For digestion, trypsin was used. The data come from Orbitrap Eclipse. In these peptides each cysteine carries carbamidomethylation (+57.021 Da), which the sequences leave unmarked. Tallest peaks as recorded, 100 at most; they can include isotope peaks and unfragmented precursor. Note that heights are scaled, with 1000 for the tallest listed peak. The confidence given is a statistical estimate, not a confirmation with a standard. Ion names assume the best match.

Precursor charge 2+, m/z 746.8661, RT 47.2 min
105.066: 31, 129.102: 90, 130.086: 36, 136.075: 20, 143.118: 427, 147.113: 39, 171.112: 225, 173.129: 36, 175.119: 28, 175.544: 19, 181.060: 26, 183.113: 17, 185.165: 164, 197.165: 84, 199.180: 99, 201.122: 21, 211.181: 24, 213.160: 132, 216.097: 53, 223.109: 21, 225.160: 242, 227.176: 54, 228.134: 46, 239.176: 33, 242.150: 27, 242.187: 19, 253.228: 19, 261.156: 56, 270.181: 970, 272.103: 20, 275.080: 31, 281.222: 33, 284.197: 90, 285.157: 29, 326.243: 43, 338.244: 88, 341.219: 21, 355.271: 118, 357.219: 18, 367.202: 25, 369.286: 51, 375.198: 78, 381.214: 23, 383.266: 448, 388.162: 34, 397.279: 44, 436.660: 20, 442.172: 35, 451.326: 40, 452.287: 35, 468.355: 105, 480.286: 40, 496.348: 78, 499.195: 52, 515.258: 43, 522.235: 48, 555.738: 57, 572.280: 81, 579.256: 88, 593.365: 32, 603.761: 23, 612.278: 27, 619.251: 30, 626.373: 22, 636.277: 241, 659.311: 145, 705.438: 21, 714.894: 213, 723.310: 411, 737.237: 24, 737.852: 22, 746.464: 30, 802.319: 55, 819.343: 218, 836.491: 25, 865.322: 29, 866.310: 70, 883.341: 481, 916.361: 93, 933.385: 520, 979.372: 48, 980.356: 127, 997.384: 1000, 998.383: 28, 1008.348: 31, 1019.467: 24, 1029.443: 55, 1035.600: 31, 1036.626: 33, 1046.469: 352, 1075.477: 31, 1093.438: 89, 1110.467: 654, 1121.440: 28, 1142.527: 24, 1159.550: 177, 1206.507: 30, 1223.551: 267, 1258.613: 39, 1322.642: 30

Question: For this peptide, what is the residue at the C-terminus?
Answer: That is lysine (K).

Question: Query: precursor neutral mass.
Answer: Neutral mass: 1491.718 Da; formula: (m/z − 1.00728) × 2.

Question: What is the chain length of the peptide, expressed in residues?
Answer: 14 residues.

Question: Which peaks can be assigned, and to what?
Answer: 147.113 (y1 +K), 261.156 (y2 +N), 375.198 (y3 +N), 522.235 (y4 +M(+15.99)), 579.256 (y5 +G), 636.277 (y6 +G), 723.310 (y7 +S), 883.341 (y8 +C), 442.172 (y8 2+), 997.384 (y9 +N), 499.195 (y9 2+), 1110.467 (y10 +L), 555.738 (y10 2+), 1223.551 (y11 +L), 612.278 (y11 2+), 171.112 (b2 +GI), 270.181 (b3 +V), 383.266 (b4 +L), 496.348 (b5 +L), 129.102 (y1-H2O), 130.086 (y1-NH3), 515.258 (y5-CH4SO), 572.280 (y6-CH4SO), 619.251 (y6-NH3), 659.311 (y7-CH4SO), 819.343 (y8-CH4SO), 865.322 (y8-H2O), 866.310 (y8-NH3), 933.385 (y9-CH4SO), 979.372 (y9-H2O), 980.356 (y9-NH3), 1046.469 (y10-CH4SO), 1093.438 (y10-NH3), 1159.550 (y11-CH4SO), 603.761 (y11-NH3 2+), 593.365 (b6-NH3), 143.118 (a2), 242.187 (a3), 355.271 (a4), 468.355 (a5), 185.165 (int IV-CO), 199.180 (int LL-CO), 213.160 (int IV), 227.176 (int LL), 228.134 (int LN), 275.080 (int NC), 326.243 (int IVL), 341.219 (int LLN), 388.162 (int LNC), 998.383 (y9 M+1)

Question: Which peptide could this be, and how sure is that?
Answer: GIVLLNCSGGM(+15.99)NNK
Conf.: 0.99